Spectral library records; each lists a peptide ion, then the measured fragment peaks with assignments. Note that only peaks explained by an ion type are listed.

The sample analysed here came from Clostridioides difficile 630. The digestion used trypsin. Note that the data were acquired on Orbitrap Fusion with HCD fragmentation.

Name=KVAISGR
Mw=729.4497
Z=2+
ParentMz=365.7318
157.133 0.11 = int AI-CO
158.092 0.26 = y1-NH3
171.113 0.12 = int VA
175.119 0.42 = y1
185.129 0.09 = int AI
211.141 0.14 = b2-NH3
302.146 0.34 = y3-NH3
319.173 0.12 = y3
432.261 0.19 = y4
503.294 1.00 = y5
602.363 0.50 = y6
Conf.: very high

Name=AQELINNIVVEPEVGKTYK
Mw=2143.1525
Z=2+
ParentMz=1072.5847
200.103 0.45 = b2
329.146 0.67 = b3
411.221 0.17 = y3
442.233 0.49 = b4
511.288 0.22 = int PEVGK
596.343 0.25 = y5
921.508 1.00 = y8
1050.552 0.34 = y9
1149.610 0.35 = y10
1248.679 0.35 = y11
1249.686 0.39 = y11 13C
Conf.: very high